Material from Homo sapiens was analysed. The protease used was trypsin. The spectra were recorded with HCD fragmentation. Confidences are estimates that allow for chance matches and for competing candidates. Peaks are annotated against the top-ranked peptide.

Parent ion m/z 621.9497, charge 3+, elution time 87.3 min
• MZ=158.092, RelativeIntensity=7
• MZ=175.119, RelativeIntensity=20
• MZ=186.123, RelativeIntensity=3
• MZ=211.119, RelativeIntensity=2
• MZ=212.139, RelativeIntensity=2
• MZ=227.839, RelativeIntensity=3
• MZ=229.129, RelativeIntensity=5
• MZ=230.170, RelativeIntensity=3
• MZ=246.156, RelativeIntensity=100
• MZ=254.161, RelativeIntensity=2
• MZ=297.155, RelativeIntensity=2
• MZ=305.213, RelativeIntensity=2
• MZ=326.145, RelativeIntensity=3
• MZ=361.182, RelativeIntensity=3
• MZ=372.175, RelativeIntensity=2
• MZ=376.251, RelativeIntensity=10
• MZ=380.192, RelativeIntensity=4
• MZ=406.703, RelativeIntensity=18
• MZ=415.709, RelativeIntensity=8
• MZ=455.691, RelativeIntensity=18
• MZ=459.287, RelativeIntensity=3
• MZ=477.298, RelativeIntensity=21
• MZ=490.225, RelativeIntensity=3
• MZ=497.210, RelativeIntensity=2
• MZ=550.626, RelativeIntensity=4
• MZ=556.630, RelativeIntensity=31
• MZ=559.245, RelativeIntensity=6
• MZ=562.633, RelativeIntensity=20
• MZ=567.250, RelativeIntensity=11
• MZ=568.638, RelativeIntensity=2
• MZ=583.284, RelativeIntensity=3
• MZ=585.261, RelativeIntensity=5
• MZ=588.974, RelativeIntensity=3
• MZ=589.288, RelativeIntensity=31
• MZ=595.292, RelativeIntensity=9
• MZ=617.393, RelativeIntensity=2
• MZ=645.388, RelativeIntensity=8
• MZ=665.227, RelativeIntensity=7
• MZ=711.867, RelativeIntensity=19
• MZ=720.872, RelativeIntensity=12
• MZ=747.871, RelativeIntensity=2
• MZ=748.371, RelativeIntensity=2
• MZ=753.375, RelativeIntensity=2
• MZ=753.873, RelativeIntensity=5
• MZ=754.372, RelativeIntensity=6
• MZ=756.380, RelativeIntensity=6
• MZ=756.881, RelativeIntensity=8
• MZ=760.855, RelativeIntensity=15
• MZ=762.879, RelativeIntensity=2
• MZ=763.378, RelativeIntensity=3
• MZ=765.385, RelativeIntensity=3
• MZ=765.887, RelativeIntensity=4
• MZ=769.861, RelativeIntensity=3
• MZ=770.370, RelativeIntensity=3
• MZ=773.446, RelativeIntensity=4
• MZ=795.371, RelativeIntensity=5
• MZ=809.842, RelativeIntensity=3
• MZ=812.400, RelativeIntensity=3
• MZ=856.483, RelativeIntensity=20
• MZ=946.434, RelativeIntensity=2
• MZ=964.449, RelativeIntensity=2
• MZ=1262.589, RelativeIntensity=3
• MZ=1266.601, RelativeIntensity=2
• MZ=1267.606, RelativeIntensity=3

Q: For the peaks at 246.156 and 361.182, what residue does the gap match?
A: Between the peaks lies a gap of 115.026, matching aspartate (D), for which the residue mass is 115.027.

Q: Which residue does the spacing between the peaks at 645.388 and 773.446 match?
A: The gap amounts to 128.058; the matching residue is glutamine (Q) at residue mass 128.059.

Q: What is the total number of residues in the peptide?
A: The peptide has 13 residues.

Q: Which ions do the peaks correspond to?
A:
158.092 → y1-NH3
175.119 → y1
229.129 → y2-NH3
246.156 → y2
254.161 → int PR
297.155 → int PAQ
305.213 → cleaved tag
361.182 → y3
376.251 → b1
406.703 → y7-H3PO4²⁺
455.691 → y7²⁺
459.287 → b2-H2O
477.298 → b2
490.225 → y4
497.210 → y8-H3PO4²⁺
559.245 → y5-H3PO4
589.288 → parent-H3PO4³⁺
617.393 → a4
645.388 → b4
665.227 → int PRS(ph)ED
760.855 → b11-H3PO4²⁺
773.446 → b5
809.842 → b11²⁺
812.400 → y7-H3PO4
856.483 → b6-H3PO4

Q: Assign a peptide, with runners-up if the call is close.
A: (tmtpro)-ATPAQT(ph)PRS(ph)EDAR, probability 99%

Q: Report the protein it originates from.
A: DNA replication licensing factor MCM4 (MCM4, P33991), residues 18 to 30.

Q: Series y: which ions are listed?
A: y1, y2, y3, y4 and y7.

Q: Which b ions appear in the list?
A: b1, b2, b4, b5 and b11.

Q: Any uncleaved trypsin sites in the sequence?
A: missed=1; after R8.